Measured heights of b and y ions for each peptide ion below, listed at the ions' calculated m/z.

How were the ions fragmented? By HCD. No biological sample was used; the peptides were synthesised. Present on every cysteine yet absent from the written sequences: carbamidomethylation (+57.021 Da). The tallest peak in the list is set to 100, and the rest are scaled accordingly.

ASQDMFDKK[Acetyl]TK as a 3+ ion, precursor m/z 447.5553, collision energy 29
	147.113 : 17.0 y1+
	159.076 : 31.0 b2+
	248.160 : 16.0 y2+
	273.684 : 2.0 y4++
	331.198 : 5.0 y5++
	404.732 : 29.0 y6++
	418.266 : 24.0 y3+
	470.252 : 36.0 y7++
	527.766 : 66.0 y8++
	546.361 : 31.0 y4+
	591.795 : 33.0 y9++
	635.311 : 100.0 y10++
	661.388 : 35.0 y5+
	808.456 : 40.0 y6+
	939.497 : 20.0 y7+
	1054.524 : 30.0 y8+

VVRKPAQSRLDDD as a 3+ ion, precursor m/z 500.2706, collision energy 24
	134.045 : 52.0 y1+
	199.144 : 12.0 b2+
	242.174 : 4.0 b4++
	249.072 : 32.0 y2+
	290.700 : 12.0 b5++
	326.219 : 48.0 b6++
	364.099 : 8.0 y3+
	390.248 : 24.0 b7++
	424.691 : 12.0 y7++
	483.340 : 36.0 b4+
	508.736 : 44.0 y9++
	511.815 : 20.0 b9++
	568.357 : 16.0 b10++
	625.870 : 44.0 b11++
	633.284 : 8.0 y5+
	650.834 : 76.0 y11++
	651.430 : 12.0 b6+
	683.383 : 100.0 b12++
	700.368 : 72.0 y12++
	720.316 : 68.0 y6+
	848.374 : 52.0 y7+
	919.412 : 12.0 y8+

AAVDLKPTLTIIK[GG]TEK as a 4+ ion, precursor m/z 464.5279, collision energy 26
	143.081 : 43.0 b2+
	147.113 : 9.0 y1+
	242.150 : 9.0 b3+
	276.155 : 7.0 y2+
	310.174 : 5.0 y4++
	357.177 : 8.0 b4+
	366.716 : 29.0 y5++
	377.203 : 39.0 y3+
	419.919 : 2.0 y10+++
	423.258 : 13.0 y6++
	455.274 : 2.0 b9++
	470.261 : 10.0 b5+
	473.782 : 10.0 y7++
	500.312 : 3.0 y12+++
	505.798 : 8.0 b10++
	530.324 : 2.0 y8++
	538.654 : 8.0 y13+++
	571.677 : 21.0 y14+++
	595.356 : 7.0 y15+++
	598.356 : 2.0 b6+
	618.882 : 1.0 b12++
	619.341 : 100.0 y4+
	629.374 : 17.0 y10++
	693.422 : 7.0 y11++
	732.425 : 93.0 y5+
	749.964 : 7.0 y12++
	796.456 : 5.0 b8+
	807.477 : 23.0 y13++
	845.509 : 26.0 y6+
	909.540 : 9.0 b9+
	946.557 : 13.0 y7+
	1010.588 : 13.0 b10+
	1059.641 : 2.0 y8+
	1123.672 : 2.0 b11+
	1257.741 : 4.0 y10+

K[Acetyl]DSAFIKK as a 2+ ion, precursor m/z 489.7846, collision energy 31
	147.113 : 59.0 y1+
	275.208 : 67.0 y2+
	286.140 : 60.0 b2+
	373.172 : 22.0 b3+
	388.292 : 26.0 y3+
	444.209 : 12.0 b4+
	535.360 : 22.0 y4+
	591.277 : 28.0 b5+
	606.397 : 19.0 y5+
	693.429 : 100.0 y6+
	704.361 : 4.0 b6+
	808.456 : 89.0 y7+

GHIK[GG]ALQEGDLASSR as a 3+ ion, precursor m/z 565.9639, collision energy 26
	175.119 : 3.0 y1+
	195.088 : 34.0 b2+
	262.151 : 4.0 y2+
	267.156 : 4.0 y5++
	308.172 : 17.0 b3+
	311.177 : 2.0 b5++
	349.183 : 35.0 y3+
	367.719 : 25.0 b6++
	417.701 : 2.0 y8++
	420.220 : 71.0 y4+
	431.748 : 32.0 b7++
	481.731 : 10.0 y9++
	496.270 : 29.0 b8++
	524.780 : 9.0 b9++
	533.304 : 44.0 y5+
	538.273 : 4.0 y10++
	550.310 : 11.0 b4+
	573.791 : 9.0 y11++
	582.294 : 28.0 b10++
	621.347 : 18.0 b5+
	638.836 : 11.0 b11++
	648.331 : 31.0 y6+
	674.354 : 7.0 b12++
	694.860 : 14.0 y12++
	705.353 : 100.0 y7+
	717.870 : 1.0 b13++
	734.431 : 32.0 b6+
	751.402 : 20.0 y13++
	834.395 : 80.0 y8+
	862.489 : 14.0 b7+
	962.454 : 16.0 y9+
	991.532 : 3.0 b8+
	1075.538 : 2.0 y10+
	1146.575 : 5.0 y11+
	1163.580 : 5.0 b10+

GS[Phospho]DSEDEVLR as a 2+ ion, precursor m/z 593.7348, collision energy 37
	175.119 : 39.0 y1+
	225.027 : 1.0 b2+
	288.203 : 29.0 y2+
	387.271 : 32.0 y3+
	516.314 : 59.0 y4+
	631.341 : 100.0 y5+
	760.384 : 53.0 y6+
	847.416 : 78.0 y7+
	962.443 : 6.0 y8+

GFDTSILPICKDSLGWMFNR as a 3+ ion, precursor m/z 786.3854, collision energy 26
	175.119 : 2.0 y1+
	205.097 : 11.0 b2+
	289.162 : 1.0 y2+
	320.124 : 10.0 b3+
	377.179 : 2.0 y5++
	421.172 : 11.0 b4+
	436.230 : 6.0 y3+
	508.204 : 4.0 b5+
	567.271 : 10.0 y4+
	621.288 : 7.0 b6+
	627.308 : 3.0 y10++
	707.324 : 7.0 y11++
	717.850 : 3.0 b13++
	734.372 : 9.0 b7+
	753.350 : 9.0 y5+
	763.866 : 2.0 y12++
	774.392 : 8.0 b14++
	810.372 : 28.0 y6+
	812.392 : 100.0 y13++
	868.934 : 57.0 y14++
	923.456 : 3.0 y7+
	925.476 : 23.0 y15++
	968.992 : 30.0 y16++
	1010.488 : 4.0 y8+
	1019.516 : 19.0 y17++
	1077.030 : 23.0 y18++

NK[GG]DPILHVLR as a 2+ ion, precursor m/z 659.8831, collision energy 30
	175.119 : 4.0 y1+
	288.203 : 7.0 y2+
	357.188 : 25.0 b2+
	387.271 : 11.0 y3+
	424.279 : 9.0 y7++
	472.215 : 29.0 b3+
	524.330 : 12.0 y4+
	602.862 : 21.0 y9++
	637.414 : 19.0 y5+
	847.551 : 100.0 y7+
	962.578 : 48.0 y8+

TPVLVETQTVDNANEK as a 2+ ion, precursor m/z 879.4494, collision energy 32
	147.113 : 5.0 y1+
	199.108 : 37.0 b2+
	276.155 : 6.0 y2+
	298.176 : 100.0 b3+
	390.198 : 16.0 y3+
	411.260 : 72.0 b4+
	461.235 : 13.0 y4+
	510.329 : 25.0 b5+
	575.278 : 33.0 y5+
	639.371 : 11.0 b6+
	690.305 : 28.0 y6+
	740.419 : 2.0 b7+
	789.374 : 12.0 y7+
	828.926 : 2.0 y15++
	868.477 : 3.0 b8+
	890.421 : 22.0 y8+
	969.525 : 1.0 b9+
	1018.480 : 9.0 y9+
	1119.528 : 27.0 y10+
	1248.570 : 38.0 y11+
	1347.639 : 31.0 y12+
	1460.723 : 17.0 y13+
	1559.791 : 5.0 y14+

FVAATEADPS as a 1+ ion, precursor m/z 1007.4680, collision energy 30
	203.103 : 64.0 y2+
	247.144 : 55.0 b2+
	318.181 : 100.0 b3+
	389.218 : 38.0 b4+
	490.266 : 17.0 b5+
	619.309 : 17.0 b6+
	690.346 : 10.0 b7+
	805.373 : 18.0 b8+

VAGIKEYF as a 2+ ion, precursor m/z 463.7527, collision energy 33
	166.086 : 100.0 y1+
	171.113 : 89.0 b2+
	228.134 : 22.0 b3+
	329.150 : 14.0 y2+
	341.218 : 4.0 b4+
	381.213 : 3.0 b7++
	586.287 : 71.0 y4+
	598.356 : 16.0 b6+
	699.371 : 8.0 y5+
	756.393 : 44.0 y6+
	761.419 : 12.0 b7+
	827.430 : 48.0 y7+

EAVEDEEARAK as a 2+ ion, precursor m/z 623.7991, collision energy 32
	147.113 : 6.0 y1+
	201.087 : 78.0 b2+
	218.150 : 6.0 y2+
	300.155 : 17.0 b3+
	352.190 : 2.0 y6++
	374.251 : 8.0 y3+
	409.704 : 8.0 y7++
	429.198 : 4.0 b4+
	445.288 : 26.0 y4+
	474.225 : 23.0 y8++
	523.759 : 50.0 y9++
	544.225 : 3.0 b5+
	559.278 : 18.0 y10++
	574.331 : 25.0 y5+
	673.268 : 1.0 b6+
	703.373 : 42.0 y6+
	818.400 : 81.0 y7+
	947.443 : 100.0 y8+
	1029.448 : 4.0 b9+
	1046.511 : 28.0 y9+
	1100.485 : 3.0 b10+
	1117.548 : 2.0 y10+

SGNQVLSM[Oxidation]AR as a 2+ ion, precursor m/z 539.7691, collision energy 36
	145.061 : 14.9 b2+
	175.119 : 13.8 y1+
	246.156 : 8.5 y2+
	259.104 : 22.3 b3+
	297.157 : 4.3 y5++
	387.162 : 25.5 b4+
	393.191 : 8.5 y3+
	480.223 : 56.4 y4+
	486.231 : 7.4 b5+
	593.308 : 100.0 y5+
	692.376 : 40.4 y6+
	820.435 : 8.5 y7+